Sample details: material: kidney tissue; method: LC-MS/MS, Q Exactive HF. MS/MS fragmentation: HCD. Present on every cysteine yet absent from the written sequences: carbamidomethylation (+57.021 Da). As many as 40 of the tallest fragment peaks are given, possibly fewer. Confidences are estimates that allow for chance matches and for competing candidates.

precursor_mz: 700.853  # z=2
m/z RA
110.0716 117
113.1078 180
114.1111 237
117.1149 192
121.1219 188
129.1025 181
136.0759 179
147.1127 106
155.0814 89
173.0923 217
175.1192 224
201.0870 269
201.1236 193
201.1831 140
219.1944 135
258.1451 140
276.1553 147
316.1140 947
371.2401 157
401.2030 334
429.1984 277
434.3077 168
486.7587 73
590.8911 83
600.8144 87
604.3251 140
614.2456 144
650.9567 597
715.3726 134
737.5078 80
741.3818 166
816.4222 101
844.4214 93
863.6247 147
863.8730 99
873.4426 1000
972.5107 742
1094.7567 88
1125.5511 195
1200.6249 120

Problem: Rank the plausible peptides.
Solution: AEDIVGTARPDEK, very high

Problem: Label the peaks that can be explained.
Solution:
  129.1025 y(1)-H2O
  147.1127 y(1)
  173.0923 a(2)
  201.0870 b(2)
  258.1451 y(2)-H2O
  276.1553 y(2)
  316.1140 b(3)
  401.2030 a(4)
  429.1984 b(4)
  486.7587 y(9)++
  600.8144 y(11)++
  715.3726 y(6)
  816.4222 y(7)
  873.4426 y(8)
  972.5107 y(9)
  1125.5511 b(11)
  1200.6249 y(11)

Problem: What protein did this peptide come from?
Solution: Alpha-actinin-1 (ACTN1, P12814), residues 224 to 236.

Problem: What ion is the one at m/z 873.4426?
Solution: m/z 873.4426 represents y(8), namely the last 8 residues (GTARPDEK), charge 1+.

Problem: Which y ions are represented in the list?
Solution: y1, y2, y6, y7, y8, y9 and y11.